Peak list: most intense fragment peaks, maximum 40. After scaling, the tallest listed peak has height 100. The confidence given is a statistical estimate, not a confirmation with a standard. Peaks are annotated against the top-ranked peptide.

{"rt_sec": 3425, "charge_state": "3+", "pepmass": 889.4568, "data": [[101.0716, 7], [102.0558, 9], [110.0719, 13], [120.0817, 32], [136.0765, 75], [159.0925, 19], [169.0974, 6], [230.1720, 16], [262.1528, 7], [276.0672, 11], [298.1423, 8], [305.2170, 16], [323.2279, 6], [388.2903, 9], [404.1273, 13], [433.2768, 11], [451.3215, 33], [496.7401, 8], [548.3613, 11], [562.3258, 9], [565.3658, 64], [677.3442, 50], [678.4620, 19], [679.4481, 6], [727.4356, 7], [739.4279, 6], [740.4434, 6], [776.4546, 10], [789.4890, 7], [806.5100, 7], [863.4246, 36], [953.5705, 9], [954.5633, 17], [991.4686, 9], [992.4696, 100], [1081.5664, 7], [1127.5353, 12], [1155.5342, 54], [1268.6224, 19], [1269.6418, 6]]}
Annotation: 451.3215 -> y1 +K[TMTpro] | 565.3658 -> y2 +N | 806.5100 -> y4 +QI | 1081.5664 -> y6 +C[Carbamidomethyl]D | 433.2768 -> b1 +[TMTpro]-Q | 562.3258 -> b2 +E | 677.3442 -> b3 +D | 863.4246 -> b4 +W | 992.4696 -> b5 +E | 1155.5342 -> b6 +Y | 1268.6224 -> b7 +I | 789.4890 -> y4-NH3 | 1127.5353 -> a6 | 276.0672 -> int C[Carbamidomethyl]D | 404.1273 -> int C[Carbamidomethyl]DQ | 101.0716 -> imm. Q | 102.0558 -> imm. E | 120.0817 -> imm. F | 136.0765 -> imm. Y | 159.0925 -> imm. W | 305.2170 -> whole tag
Suggested sequence: [TMTpro]-QEDWEYIIGFC[Carbamidomethyl]DQINK[TMTpro]
Est. probability: 0.99
Could also be: none in contention
Mods: a TMTpro tag on the N-terminus, carbamidomethylation on C11 and a TMTpro tag on K16; Chemical formula: C108[13C]14H182N24[15N]4O36S; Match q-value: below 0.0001; Protein: ADP-ribosylation factor-binding protein GGA3 (Gga3, Q8BMI3); Position in protein: 23-38; Protein's organism: Mus musculus

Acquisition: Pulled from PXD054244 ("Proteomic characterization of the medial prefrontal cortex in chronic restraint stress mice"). This sample is of Mus musculus origin. Digestion was done with trypsin. The spectra were recorded on Orbitrap Fusion Lumos.